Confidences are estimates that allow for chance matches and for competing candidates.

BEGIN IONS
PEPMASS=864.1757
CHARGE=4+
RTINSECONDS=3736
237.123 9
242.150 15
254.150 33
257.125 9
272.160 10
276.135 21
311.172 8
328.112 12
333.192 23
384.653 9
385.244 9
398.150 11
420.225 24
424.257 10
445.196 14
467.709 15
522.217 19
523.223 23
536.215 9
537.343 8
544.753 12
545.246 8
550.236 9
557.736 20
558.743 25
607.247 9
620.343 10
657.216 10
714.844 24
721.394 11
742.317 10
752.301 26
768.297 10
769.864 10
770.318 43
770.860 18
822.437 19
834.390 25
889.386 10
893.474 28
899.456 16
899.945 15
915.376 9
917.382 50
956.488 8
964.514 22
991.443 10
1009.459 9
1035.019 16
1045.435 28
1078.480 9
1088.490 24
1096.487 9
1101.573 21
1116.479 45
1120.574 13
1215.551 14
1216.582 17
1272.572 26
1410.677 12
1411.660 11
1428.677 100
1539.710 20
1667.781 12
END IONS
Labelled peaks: 333.192 = y2 +WK; 420.225 = y3 +S; 620.343 = y5 +SL; 721.394 = y6 +T; 822.437 = y7 +T; 893.474 = y8 +A; 964.514 = y9 +A; 1101.573 = y10 +H; 1216.582 = y11 +D; 1428.677 = y13 +PD; 714.844 = y13++; 899.456 = y16++ +LQQ; 1035.019 = y19++ +GTL; 398.150 = b3 +MEH; 770.318 = b7; 917.382 = b8 +F; 1045.435 = b9 +Q; 523.223 = b9++; 1116.479 = b10 +A; 558.743 = b10++; 1215.551 = b11 +V; 1272.572 = b12 +G; 1410.677 = y13-H2O; 1411.660 = y13-NH3; 1539.710 = y14-NH3; 769.864 = y14-H2O++; 1667.781 = y15-NH3; 834.390 = y15-NH3++; 752.301 = b7-H2O; 550.236 = b10-NH3++; 742.317 = a7; 889.386 = a8; 1088.490 = a10; 242.150 = int. LQ; 254.150 = int. IGT-H2O; 257.125 = int. QQ; 272.160 = int. IGT; 276.135 = int. FQ; 328.112 = int. PDD; 385.244 = int. IGTL; 607.247 = int. PDDHAA
Best match: MEHDGSLFQAVGIGTLLQQPDDHAATTSLSWK
Confidence: confident
Modifications: none
Chemical formula: C151H233N41O50S
Precursor error: +1.9 ppm
Explained intensity: 77%
Protein match: Hypoxia-inducible factor 1-alpha (HIF1A, Q16665)
Species: Homo sapiens
Measured neutral mass: 3452.674 Da

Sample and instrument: This sample is of Homo sapiens origin. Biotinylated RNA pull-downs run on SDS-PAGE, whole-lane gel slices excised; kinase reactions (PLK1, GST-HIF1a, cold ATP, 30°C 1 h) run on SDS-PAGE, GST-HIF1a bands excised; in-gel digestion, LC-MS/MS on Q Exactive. Recorded for this sample: material: in vitro kinase reaction (recombinant GST-HIF1a); treatment: kinase: PLK1 K82R (kinase-dead control). Proteolysis was carried out with trypsin. Peptides were fragmented with HCD and the spectra were recorded on Q Exactive.